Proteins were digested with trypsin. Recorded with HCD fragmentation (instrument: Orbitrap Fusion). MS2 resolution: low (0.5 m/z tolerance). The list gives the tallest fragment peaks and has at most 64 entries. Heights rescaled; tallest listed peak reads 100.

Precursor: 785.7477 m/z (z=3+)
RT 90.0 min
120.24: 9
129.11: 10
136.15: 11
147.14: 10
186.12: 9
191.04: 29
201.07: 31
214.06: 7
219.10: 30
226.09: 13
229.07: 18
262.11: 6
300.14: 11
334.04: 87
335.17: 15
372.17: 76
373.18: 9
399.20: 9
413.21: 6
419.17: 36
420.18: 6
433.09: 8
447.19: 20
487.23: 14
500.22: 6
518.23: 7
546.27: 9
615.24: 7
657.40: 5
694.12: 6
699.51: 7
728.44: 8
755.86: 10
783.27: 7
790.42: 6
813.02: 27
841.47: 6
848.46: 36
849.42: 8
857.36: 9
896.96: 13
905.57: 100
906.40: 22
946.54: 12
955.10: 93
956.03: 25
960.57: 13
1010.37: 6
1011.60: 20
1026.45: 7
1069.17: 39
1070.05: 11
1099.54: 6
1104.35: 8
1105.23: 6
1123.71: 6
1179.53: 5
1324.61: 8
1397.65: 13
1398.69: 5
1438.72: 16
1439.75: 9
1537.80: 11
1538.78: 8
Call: none found
Neutral mass: 2354.221 Da